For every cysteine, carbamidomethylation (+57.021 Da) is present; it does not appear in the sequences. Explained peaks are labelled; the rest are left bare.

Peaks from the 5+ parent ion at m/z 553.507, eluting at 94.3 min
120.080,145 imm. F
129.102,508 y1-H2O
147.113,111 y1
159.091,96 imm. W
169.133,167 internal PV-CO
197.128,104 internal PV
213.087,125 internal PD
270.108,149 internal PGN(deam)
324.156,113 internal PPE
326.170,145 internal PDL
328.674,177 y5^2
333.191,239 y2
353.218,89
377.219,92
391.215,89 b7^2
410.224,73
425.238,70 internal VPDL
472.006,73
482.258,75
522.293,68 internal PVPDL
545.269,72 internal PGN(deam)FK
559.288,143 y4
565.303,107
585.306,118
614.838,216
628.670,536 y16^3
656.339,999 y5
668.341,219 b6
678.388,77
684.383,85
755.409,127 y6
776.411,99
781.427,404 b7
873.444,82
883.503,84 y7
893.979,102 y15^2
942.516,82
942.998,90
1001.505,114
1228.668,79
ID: MKPVPDLVPGN(deam)FKSQLQKVPPEWK
Confidence: 0.30
Also possible: MKPVPDLVPGNFKSQLQKVPPEWK at M+1, probability 0.25; MKPVPDLVPGNFKSQLQ(deam)KVPPEWK, probability 0.15; MKPVPDLVPGNFKSQ(deam)LQKVPPEWK, probability 0.15
From protein: Fibrinogen alpha chain (FGA, P02671); Position in protein: 226-249; Organism: Homo sapiens; Neutral mass: 2762.499 Da

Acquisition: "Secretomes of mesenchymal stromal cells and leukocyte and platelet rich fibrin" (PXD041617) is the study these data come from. The origin of the sample is Homo sapiens. Conditions of this sample: material: L-PRF conditioned medium; extract: conditioned medium, 3 kDa ultrafiltration. For digestion, trypsin was used. These are HCD spectra acquired on LTQ Orbitrap Elite.